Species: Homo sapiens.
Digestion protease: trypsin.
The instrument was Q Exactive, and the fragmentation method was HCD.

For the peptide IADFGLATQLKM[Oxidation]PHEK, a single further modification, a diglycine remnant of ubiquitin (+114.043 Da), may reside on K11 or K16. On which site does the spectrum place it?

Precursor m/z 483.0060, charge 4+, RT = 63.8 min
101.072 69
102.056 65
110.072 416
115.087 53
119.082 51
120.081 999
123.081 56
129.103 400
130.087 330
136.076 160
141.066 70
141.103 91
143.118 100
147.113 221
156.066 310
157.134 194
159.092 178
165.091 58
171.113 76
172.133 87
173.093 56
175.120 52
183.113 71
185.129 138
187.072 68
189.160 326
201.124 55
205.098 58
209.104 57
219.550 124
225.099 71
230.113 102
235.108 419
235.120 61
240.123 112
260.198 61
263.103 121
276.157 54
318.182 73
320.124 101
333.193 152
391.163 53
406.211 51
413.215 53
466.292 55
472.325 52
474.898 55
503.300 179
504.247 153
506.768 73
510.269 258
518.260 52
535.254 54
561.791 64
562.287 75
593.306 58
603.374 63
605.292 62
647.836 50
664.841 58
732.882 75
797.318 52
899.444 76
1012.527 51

It is K11, and not K16, that fits y1 at 147.113, y2 at 276.157 and y4 at 510.269. Assigned site K11: IADFGLATQLK[GG]M[Oxidation]PHEK.

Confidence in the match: 99%
Fragment ions:
imm(Q) 101.072
imm(E) 102.056
imm(H) 110.072
imm(F) 120.081
y1-H2O 129.103
y1-NH3 130.087
internal GL-CO 143.118
y1 147.113
a2 157.134
internal GL 171.113
internal AT 173.093
b2 185.129
internal AD 187.072
internal FG 205.098
internal TQ 230.113
internal DF-CO 235.108
internal PH 235.120
internal DF 263.103
y2 276.157
internal FGL 318.182
internal DFG 320.124
internal ADFG 391.163
y3 413.215
b5 504.247
y7^2 506.768
y4 510.269
y8-H2O^2 561.791
y8-NH3^2 562.287
y5-CH4SO 593.306
y10-H2O^2 647.836
y12-H2O^2 732.882
y6 899.444
y7 1012.527